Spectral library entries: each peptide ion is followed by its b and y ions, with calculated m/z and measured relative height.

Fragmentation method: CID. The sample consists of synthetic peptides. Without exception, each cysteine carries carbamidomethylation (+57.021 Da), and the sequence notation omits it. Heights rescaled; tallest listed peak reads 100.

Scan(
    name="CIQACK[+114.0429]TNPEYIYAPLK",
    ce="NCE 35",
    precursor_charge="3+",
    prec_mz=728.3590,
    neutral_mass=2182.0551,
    peak_mz=[260.197, 274.122, 357.250, 402.181, 428.287, 434.252, 438.197, 473.218, 488.721, 498.774, 545.742, 547.300, 591.350, 594.268, 604.322, 633.248, 654.845, 658.790, 704.434, 740.321, 775.914, 796.863, 855.930, 867.497, 875.386, 878.395, 891.448, 913.914, 955.477, 962.440, 976.434, 996.540, 1012.019, 1018.982, 1090.477, 1093.593, 1207.636, 1308.683],
    abundance=[2, 13, 20, 19, 20, 2, 2, 15, 4, 2, 14, 100, 48, 5, 21, 15, 6, 21, 41, 10, 9, 20, 31, 64, 6, 8, 52, 16, 69, 3, 11, 9, 2, 3, 29, 64, 7, 3],
    ion=["y2", "b2", "y3", "b3", "y4", "y7 2+", "b6 2+", "b4", "b7 2+", "y8 2+", "b8 2+", "y9 2+", "y5", "b9 2+", "y10 2+", "b5", "y11 2+", "b10 2+", "y6", "b11 2+", "y12 2+", "b12 2+", "y13 2+", "y7", "b6", "b13 2+", "y14 2+", "b14 2+", "y15 2+", "b15 2+", "b7", "y8", "y16 2+", "b16 2+", "b8", "y9", "y10", "y11"]
)

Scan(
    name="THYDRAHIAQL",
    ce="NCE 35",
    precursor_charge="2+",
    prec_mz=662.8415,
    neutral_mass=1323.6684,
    peak_mz=[239.114, 260.160, 331.198, 402.177, 404.743, 441.204, 444.282, 462.257, 497.746, 517.204, 533.265, 543.788, 581.341, 597.294, 612.318, 652.378, 673.305, 744.342, 808.479, 881.401, 923.506, 994.485, 1065.522, 1086.569],
    abundance=[19, 6, 8, 8, 2, 31, 8, 5, 29, 13, 62, 5, 14, 100, 17, 3, 5, 13, 15, 40, 14, 49, 36, 47],
    ion=["b2", "y2", "y3", "b3", "y7 2+", "b7 2+", "y4", "y8 2+", "b8 2+", "b4", "b9 2+", "y9 2+", "y5", "b10 2+", "y10 2+", "y6", "b5", "b6", "y7", "b7", "y8", "b8", "b9", "y9"]
)

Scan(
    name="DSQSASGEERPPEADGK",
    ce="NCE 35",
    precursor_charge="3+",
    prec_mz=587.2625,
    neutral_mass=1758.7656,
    peak_mz=[203.066, 204.134, 331.125, 357.177, 390.198, 418.157, 435.227, 489.194, 499.749, 524.221, 564.270, 572.747, 592.781, 636.297, 671.815, 713.346, 715.331, 762.290, 779.361],
    abundance=[3, 3, 3, 3, 1, 6, 2, 6, 7, 3, 4, 2, 2, 68, 33, 4, 100, 2, 25],
    ion=["b2", "y2", "b3", "y7 2+", "y4", "b4", "y8 2+", "b5", "y9 2+", "b10 2+", "y10 2+", "b11 2+", "y11 2+", "y12 2+", "y13 2+", "y7", "y14 2+", "b8", "y15 2+"]
)

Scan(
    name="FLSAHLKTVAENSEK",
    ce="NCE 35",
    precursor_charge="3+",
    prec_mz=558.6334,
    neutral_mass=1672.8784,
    peak_mz=[261.160, 399.237, 449.761, 477.230, 499.295, 503.264, 534.814, 599.335, 606.273, 628.336, 663.854, 677.310, 699.872, 707.370, 764.394, 776.378, 797.467, 877.426],
    abundance=[5, 2, 1, 2, 6, 1, 2, 1, 2, 5, 4, 11, 3, 100, 10, 3, 4, 4],
    ion=["b2", "b7 2+", "b8 2+", "y4", "b9 2+", "y9 2+", "b10 2+", "b11 2+", "y5", "y11 2+", "y12 2+", "y6", "b13 2+", "y13 2+", "b14 2+", "y7", "b7", "y8"]
)

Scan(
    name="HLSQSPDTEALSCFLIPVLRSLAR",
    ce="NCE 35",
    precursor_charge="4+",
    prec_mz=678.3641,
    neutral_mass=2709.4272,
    peak_mz=[251.150, 433.704, 456.293, 466.241, 482.287, 498.225, 511.297, 512.835, 533.744, 548.992, 553.273, 569.377, 572.671, 590.286, 633.802, 642.911, 649.368, 650.326, 713.817, 720.061, 722.927, 765.353, 766.443, 787.351, 814.526, 822.433, 822.985, 843.893, 858.503, 900.435, 923.024, 973.548, 995.443, 1066.480, 1179.564],
    abundance=[2, 2, 29, 2, 6, 6, 7, 37, 33, 10, 7, 9, 8, 20, 15, 33, 4, 5, 5, 9, 48, 4, 100, 5, 8, 1, 51, 19, 27, 17, 5, 4, 4, 13, 2],
    ion=["b2", "b8 2+", "y8 2+", "b4", "y12 3+", "b9 2+", "y13 3+", "y9 2+", "b10 2+", "y14 3+", "b5", "y10 2+", "y15 3+", "b11 2+", "b12 2+", "y11 2+", "y17 3+", "b6", "b13 2+", "y19 3+", "y12 2+", "b7", "y13 2+", "b14 2+", "y7", "b22 3+", "y14 2+", "b15 2+", "y15 2+", "b16 2+", "y16 2+", "y17 2+", "b9", "b10", "b11"]
)

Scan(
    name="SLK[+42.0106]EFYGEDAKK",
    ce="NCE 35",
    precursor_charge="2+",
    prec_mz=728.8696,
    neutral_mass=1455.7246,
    peak_mz=[275.208, 346.245, 371.229, 461.272, 500.271, 590.314, 628.812, 647.340, 685.354, 810.403, 867.425, 957.468, 996.467, 1086.510, 1111.494, 1182.531, 1256.616, 1310.626],
    abundance=[2, 7, 21, 9, 9, 4, 100, 46, 7, 46, 2, 60, 5, 63, 6, 5, 16, 4],
    ion=["y2", "y3", "b3", "y4", "b4", "y5", "y10 2+", "b5", "y11 2+", "b6", "b7", "y8", "b8", "y9", "b9", "b10", "y10", "b11"]
)

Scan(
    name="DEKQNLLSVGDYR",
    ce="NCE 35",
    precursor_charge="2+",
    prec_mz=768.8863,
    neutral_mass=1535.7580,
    peak_mz=[338.182, 373.172, 453.209, 461.753, 501.230, 510.231, 518.775, 582.804, 600.299, 609.299, 615.273, 646.852, 696.331, 711.373, 728.357, 809.415, 841.441, 922.499, 928.473, 1027.542, 1036.542, 1084.563, 1164.601, 1199.590, 1362.654],
    abundance=[84, 3, 2, 1, 2, 13, 2, 5, 2, 10, 3, 12, 42, 8, 10, 31, 18, 13, 5, 16, 19, 2, 10, 100, 2],
    ion=["y2", "b3", "y3", "y8 2+", "b4", "y4", "y9 2+", "y10 2+", "b11 2+", "y5", "b5", "y11 2+", "y6", "y12 2+", "b6", "y7", "b7", "y8", "b8", "b9", "y9", "b10", "y10", "b11", "b12"]
)

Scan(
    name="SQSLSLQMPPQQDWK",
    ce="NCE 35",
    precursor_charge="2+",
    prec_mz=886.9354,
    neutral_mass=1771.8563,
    peak_mz=[333.192, 448.219, 576.278, 616.330, 704.336, 735.874, 744.389, 779.390, 801.389, 843.419, 875.429, 898.442, 972.482, 1029.482, 1157.541, 1197.593, 1270.625, 1325.652, 1357.657, 1440.679, 1626.758],
    abundance=[3, 2, 6, 11, 2, 2, 8, 2, 6, 6, 33, 100, 2, 22, 9, 5, 4, 4, 5, 5, 3],
    ion=["y2", "y3", "y4", "b6", "y5", "y12 2+", "b7", "y13 2+", "y6", "y14 2+", "b8", "y7", "b9", "y8", "y9", "b11", "y10", "b12", "y11", "b13", "b14"]
)